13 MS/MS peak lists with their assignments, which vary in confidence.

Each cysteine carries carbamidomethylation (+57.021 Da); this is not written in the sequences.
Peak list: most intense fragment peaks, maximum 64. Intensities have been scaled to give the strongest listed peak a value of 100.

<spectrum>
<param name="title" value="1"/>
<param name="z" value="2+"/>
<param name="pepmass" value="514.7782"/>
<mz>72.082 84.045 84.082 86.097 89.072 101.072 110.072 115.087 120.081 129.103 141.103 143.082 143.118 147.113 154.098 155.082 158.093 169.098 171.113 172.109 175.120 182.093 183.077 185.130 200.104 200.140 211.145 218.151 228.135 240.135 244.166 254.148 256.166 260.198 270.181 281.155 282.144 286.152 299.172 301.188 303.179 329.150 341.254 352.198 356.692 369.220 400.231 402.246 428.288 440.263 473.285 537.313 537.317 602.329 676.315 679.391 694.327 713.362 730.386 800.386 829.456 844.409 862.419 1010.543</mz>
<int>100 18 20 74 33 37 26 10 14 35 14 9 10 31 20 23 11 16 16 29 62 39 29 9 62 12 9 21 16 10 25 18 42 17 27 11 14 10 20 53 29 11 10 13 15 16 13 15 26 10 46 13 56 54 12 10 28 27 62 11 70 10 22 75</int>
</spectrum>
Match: QAVQEAVQR [almost certain]
Precursor mass error: +0.8 ppm; Matched intensity: 47%; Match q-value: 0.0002; Observed mass: 1027.542 Da; Stretches of unproven order: Q1-A2
Peak assignments:
72.082  imm. V
829.456  y7
730.386  y6
200.104  b2
175.120  y1
602.329  y5
473.285  y4
182.093  b2-18
101.072  a1
172.109  a2
303.179  y2
183.077  b2-17
713.362  y6-17
299.172  b3
84.045  imm. E-18
228.135  internal VQ
171.113  internal AV
402.246  y3
356.692  y6-18(2+)
282.144  b3-17
200.140  internal VQ-28
158.093  y1-17
286.152  y2-17
143.118  internal AV-28

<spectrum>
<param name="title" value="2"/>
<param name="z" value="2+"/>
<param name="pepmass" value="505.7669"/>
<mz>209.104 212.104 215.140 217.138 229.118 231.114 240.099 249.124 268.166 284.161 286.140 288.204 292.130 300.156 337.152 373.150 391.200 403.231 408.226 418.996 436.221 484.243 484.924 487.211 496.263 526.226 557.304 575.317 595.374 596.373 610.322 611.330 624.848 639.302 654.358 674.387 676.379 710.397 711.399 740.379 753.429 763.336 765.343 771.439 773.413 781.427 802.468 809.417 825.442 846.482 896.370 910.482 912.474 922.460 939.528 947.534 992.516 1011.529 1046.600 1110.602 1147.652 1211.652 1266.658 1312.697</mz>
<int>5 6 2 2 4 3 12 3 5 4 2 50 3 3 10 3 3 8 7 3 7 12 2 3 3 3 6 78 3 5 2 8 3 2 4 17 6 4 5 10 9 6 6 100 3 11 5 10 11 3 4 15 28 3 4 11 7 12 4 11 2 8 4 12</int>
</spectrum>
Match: [Gln->pyro-Glu]-QQPVATDLR [almost certain]
Precursor mass error: -0.0 ppm; Matched intensity: 54%; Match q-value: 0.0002; Observed mass: 1009.519 Da; Stretches of unproven order: Q1-Q2, A5-T6, L8-R9
Peak assignments:
771.439  y7
575.317  y5
288.204  y2
674.387  y6
240.099  b2
484.243  internal PVATD
337.152  b3
753.429  y7-18
403.231  y3
436.221  b4
408.226  a4
557.304  y5-18
212.104  a2
268.166  internal PVA
229.118  internal DL

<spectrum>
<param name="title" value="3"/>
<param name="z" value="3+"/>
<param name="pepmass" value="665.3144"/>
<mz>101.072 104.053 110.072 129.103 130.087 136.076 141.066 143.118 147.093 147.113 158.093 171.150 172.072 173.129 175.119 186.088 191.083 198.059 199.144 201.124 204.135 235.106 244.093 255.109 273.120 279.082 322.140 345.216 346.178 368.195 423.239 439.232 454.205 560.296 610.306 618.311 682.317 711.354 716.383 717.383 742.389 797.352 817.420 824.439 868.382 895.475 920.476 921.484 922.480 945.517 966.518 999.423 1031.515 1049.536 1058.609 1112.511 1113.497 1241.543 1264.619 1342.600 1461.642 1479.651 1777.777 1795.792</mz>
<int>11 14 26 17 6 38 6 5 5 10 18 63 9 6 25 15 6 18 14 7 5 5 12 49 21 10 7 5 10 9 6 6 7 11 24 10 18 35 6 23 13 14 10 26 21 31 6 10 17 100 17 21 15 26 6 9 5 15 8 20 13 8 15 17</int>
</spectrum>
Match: VVGTGTHTELMADNETYR [almost certain]
Precursor mass error: +0.1 ppm; Matched intensity: 37%; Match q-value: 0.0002; Observed mass: 1992.921 Da; Stretches of unproven order: G3-T6, N14-E15, T16-Y17
Peak assignments:
171.150  a2
136.076  imm. Y
110.072  imm. H
175.119  y1
868.382  y7
999.423  y8
1342.600  y11
682.317  y5
158.093  y1-17
1795.792  y16
1777.777  y16-18
1241.543  y10
199.144  b2
104.053  imm. M
797.352  y6
1461.642  y12-18
368.195  b8-18(2+)
1112.511  y9
1479.651  y12
439.232  y3

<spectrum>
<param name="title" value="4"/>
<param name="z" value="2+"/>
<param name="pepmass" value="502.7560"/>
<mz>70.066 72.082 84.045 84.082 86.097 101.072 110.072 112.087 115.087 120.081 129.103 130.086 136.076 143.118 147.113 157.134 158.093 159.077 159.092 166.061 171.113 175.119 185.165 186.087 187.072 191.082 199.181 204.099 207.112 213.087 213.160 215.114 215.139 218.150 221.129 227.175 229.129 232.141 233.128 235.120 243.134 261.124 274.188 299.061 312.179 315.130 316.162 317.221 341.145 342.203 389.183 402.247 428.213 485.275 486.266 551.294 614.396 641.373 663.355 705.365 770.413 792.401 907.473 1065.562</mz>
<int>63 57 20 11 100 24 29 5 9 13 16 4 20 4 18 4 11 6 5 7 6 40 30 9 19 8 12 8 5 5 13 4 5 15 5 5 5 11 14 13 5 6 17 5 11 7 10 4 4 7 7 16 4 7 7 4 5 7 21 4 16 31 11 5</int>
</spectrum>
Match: ILDAQPYQG [more likely than not]
Observed mass: 1003.497 Da
Peak assignments:
86.097  imm. L/I
70.066  imm. P
101.072  imm. Q
136.076  imm. Y
84.045  imm. Q-17
187.072  y2-17
199.181  a2
186.087  y2-18
204.099  y2
389.183  internal QPY
315.130  internal DAQ
342.203  b3
227.175  b2
428.213  internal LDAQ

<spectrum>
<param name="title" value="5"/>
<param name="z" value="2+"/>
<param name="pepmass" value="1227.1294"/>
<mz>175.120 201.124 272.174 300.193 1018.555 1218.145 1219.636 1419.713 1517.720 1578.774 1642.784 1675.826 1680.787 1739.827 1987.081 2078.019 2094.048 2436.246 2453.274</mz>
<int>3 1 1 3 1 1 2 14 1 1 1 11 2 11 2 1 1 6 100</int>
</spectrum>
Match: IVFPVSIYDAENRQQSFGQVR [about even]
Observed mass: 2452.244 Da
Peak assignments:
1419.713  y12
175.120  y1
1219.636  y10
1680.787  y14-17
2094.048  y18
1218.145  prec-18(2+)
1517.720  y13-17

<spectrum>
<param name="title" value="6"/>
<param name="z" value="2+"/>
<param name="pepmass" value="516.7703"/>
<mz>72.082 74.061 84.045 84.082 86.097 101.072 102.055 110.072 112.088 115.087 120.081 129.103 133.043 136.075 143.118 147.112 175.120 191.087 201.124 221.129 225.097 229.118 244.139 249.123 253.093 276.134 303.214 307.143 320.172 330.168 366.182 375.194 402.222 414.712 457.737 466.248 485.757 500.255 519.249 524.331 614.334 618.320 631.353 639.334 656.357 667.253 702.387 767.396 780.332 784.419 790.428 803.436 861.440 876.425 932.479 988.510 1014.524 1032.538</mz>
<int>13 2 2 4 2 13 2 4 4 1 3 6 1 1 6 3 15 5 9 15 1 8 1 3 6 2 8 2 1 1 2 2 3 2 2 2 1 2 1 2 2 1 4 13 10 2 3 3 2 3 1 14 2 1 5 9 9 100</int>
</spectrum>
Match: TFQPNNRR [almost certain]
Precursor mass error: -0.0 ppm; Matched intensity: 55%; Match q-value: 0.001; Observed mass: 1031.526 Da; Stretches of unproven order: P4-R7
Peak assignments:
1032.538  prec
221.129  a2
175.120  y1
639.334  y5-17
101.072  imm. Q
656.357  y5
112.088  imm. R-17
249.123  b2
767.396  y6-17
784.419  y6
120.081  imm. F
84.045  imm. Q-17
74.061  a1
466.248  y7(2+)
457.737  y7-17(2+)
320.172  y5-17(2+)

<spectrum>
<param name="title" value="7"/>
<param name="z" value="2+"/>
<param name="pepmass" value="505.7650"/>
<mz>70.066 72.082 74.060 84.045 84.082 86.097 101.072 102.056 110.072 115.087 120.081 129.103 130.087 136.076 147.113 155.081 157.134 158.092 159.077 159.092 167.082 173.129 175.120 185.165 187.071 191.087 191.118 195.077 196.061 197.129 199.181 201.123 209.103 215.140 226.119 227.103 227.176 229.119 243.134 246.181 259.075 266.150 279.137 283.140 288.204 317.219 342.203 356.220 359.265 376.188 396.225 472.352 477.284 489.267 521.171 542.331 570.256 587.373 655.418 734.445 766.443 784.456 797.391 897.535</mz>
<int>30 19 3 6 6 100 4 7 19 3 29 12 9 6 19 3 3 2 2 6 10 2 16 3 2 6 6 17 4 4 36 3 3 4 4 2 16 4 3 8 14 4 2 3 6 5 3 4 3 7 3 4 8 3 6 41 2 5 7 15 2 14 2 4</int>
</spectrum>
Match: EM[Oxidation]FDLLVK [almost certain]
Precursor mass error: +0.0 ppm; Matched intensity: 45%; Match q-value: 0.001; Observed mass: 1009.515 Da; Stretches of unproven order: E1-M2
Peak assignments:
86.097  imm. L/I
120.081  imm. F
72.082  imm. V
147.113  y1
734.445  y6
259.075  b2-18
129.103  y1-18
130.087  y1-17
246.181  y2
102.056  a1
376.188  internal FDL
521.171  b4-18
84.082  imm. K-17
84.045  imm. E-18
587.373  y5
472.352  y4
359.265  y3
489.267  internal FDLL
342.203  internal DLL

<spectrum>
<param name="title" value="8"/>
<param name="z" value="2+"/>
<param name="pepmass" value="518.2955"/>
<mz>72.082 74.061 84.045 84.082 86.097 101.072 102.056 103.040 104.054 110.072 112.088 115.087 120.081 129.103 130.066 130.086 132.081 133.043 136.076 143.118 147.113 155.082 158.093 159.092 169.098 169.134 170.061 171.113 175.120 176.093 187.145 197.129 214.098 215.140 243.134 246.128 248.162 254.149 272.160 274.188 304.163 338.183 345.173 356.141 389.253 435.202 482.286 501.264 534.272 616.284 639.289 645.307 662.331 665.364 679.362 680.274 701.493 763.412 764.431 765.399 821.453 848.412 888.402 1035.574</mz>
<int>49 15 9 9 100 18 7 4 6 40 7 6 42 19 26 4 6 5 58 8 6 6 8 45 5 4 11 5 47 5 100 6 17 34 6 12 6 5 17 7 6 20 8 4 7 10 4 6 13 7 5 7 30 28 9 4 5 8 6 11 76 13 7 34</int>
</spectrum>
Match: TLGVFETIR [almost certain]
Precursor mass error: +0.4 ppm; Matched intensity: 52%; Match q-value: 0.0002; Observed mass: 1034.576 Da; Stretches of unproven order: T1-L2, F5-E6, T7-I8
Peak assignments:
86.097  imm. L/I
187.145  a2
821.453  y7
72.082  imm. V
175.120  y1
120.081  imm. F
215.140  b2
665.364  y5
272.160  b3
74.061  a1
84.045  imm. E-18
143.118  internal LG-28
158.093  y1-17
102.056  imm. E
389.253  y3
112.088  imm. R-17
197.129  b2-18
764.431  y6
501.264  y4-17
171.113  internal LG
254.149  b3-18

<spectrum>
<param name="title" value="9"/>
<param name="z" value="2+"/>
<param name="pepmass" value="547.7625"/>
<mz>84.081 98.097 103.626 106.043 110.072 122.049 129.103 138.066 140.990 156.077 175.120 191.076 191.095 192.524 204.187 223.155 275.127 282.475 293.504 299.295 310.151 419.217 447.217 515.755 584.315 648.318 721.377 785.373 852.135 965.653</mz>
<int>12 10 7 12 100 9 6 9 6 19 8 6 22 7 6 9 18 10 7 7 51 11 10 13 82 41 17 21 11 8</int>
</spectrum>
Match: TAHHPM[Oxidation]GTAR [highly likely]
Precursor mass error: +1.6 ppm; Matched intensity: 65%; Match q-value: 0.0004; Observed mass: 1093.510 Da; Stretches of unproven order: T1-H3, P5-A9
Peak assignments:
110.072  imm. H
584.315  y6-64
310.151  b3
648.318  y6
785.373  y7
275.127  internal HH
721.377  y7-64
419.217  a4
447.217  b4
175.120  y1

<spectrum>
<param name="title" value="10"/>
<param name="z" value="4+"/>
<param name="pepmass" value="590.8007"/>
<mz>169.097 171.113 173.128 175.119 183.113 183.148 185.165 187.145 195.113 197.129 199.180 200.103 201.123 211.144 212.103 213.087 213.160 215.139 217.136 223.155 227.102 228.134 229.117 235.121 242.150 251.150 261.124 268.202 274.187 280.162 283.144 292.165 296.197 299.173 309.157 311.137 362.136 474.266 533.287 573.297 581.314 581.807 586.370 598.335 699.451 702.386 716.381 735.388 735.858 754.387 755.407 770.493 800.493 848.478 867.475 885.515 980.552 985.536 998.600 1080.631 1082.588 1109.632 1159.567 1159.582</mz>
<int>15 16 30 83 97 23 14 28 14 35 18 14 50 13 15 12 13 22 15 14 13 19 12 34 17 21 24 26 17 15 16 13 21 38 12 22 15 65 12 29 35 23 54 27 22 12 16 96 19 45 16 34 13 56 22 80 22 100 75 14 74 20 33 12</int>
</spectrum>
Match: GATLWHTHSPAPMTAVLDGLER [about even]
Observed mass: 2359.174 Da
Peak assignments:
175.119  y1
474.266  y4
1159.567  b11
735.858  b14-18(2+)
212.103  b3-18
702.386  y6

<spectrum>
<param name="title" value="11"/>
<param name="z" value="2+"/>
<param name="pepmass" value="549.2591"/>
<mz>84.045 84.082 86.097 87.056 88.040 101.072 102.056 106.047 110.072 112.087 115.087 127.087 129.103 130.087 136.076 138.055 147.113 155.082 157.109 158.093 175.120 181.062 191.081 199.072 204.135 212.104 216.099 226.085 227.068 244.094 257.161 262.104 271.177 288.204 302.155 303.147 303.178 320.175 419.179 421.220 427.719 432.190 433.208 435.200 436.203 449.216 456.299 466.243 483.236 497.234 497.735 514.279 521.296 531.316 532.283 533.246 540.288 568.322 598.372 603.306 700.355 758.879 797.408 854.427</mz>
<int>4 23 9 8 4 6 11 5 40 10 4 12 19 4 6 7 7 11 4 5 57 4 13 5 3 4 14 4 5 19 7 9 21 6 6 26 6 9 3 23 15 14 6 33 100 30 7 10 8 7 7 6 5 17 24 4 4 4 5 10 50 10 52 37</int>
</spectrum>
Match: NEGPPHYQR [almost certain]
Precursor mass error: -1.2 ppm; Matched intensity: 49%; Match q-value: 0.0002; Observed mass: 1096.504 Da; Stretches of unproven order: N1-E2
Peak assignments:
175.120  y1
797.408  y6
700.355  y5
110.072  imm. H
854.427  y7
449.216  y3-17
244.094  b2
427.719  y7(2+)
216.099  a2
127.087  internal GP-28
102.056  imm. E
155.082  internal GP
466.243  y3
112.087  imm. R-17
603.306  y4
87.056  a1
483.236  y8-18(2+)
302.155  y4(2+)
303.178  y2
101.072  imm. Q
136.076  imm. Y
158.093  y1-17
227.068  b2-17
84.045  imm. E-18
157.109  y1-18
226.085  b2-18

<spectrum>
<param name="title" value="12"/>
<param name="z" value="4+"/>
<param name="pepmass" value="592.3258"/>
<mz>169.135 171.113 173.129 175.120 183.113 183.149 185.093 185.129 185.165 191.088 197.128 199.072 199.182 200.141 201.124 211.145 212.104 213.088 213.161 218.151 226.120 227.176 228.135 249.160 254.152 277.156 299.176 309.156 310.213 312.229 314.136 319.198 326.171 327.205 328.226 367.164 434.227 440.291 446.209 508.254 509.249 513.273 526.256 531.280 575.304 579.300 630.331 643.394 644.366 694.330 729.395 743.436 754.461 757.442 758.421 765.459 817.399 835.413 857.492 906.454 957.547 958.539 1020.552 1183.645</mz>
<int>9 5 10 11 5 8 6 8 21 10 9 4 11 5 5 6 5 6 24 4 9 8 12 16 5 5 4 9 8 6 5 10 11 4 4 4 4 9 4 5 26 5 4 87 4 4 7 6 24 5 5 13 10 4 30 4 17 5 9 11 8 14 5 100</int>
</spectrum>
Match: IVVQPLDAEQTTASGLVIPDTAK [highly likely]
Precursor mass error: +0.0 ppm; Matched intensity: 49%; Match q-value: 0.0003; Observed mass: 2365.274 Da; Stretches of unproven order: I1-V2, P5-D7, A8-L16, A22-K23
Peak assignments:
1183.645  prec(2+)
531.280  y5
213.161  b2
644.366  y6
185.165  a2
743.436  y7
326.171  internal PLD
319.198  y3
440.291  b4
310.213  internal VIP
312.229  b3
513.273  y5-18
201.124  y2-17
314.136  internal PDT
200.141  y2-18
327.205  internal VVQ
765.459  b7
218.151  y2
434.227  y4
526.256  internal PLDAE

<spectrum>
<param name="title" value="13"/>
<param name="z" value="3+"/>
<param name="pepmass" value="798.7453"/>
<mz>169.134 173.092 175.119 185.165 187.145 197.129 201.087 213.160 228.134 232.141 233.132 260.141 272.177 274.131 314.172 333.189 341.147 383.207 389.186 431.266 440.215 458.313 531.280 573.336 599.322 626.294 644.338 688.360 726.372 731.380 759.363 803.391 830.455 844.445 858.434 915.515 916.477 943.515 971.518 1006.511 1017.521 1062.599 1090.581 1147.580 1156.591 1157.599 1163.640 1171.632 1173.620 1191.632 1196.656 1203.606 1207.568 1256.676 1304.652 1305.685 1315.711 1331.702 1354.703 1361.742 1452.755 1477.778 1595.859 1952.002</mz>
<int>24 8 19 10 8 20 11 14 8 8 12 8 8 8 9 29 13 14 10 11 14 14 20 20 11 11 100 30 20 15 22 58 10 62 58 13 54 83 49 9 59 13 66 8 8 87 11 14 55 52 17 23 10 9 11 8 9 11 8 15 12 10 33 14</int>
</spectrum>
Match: GPHGRPLEVFTWTIDDAANAVK [highly likely]
Precursor mass error: +0.5 ppm; Matched intensity: 43%; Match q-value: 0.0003; Observed mass: 2393.214 Da; Stretches of unproven order: G1-E8, N19-K22
Peak assignments:
943.515  b9
1090.581  b10
844.445  b8
1017.521  y10
803.391  y8
1173.620  b11-18
916.477  y9
1191.632  b11
688.360  y7
1203.606  y11
726.372  y13(2+)
573.336  y6
915.515  a9
431.266  y4
1163.640  a11
1304.652  y12
389.186  internal TWT
274.131  b3-18

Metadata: Sampled organism(s): Streptomyces rimosus subsp. rimosus. Protein digestion was performed with trypsin. MS used: Q Exactive HF. Fragments with a clear isotope pattern were recalculated as singly charged ions.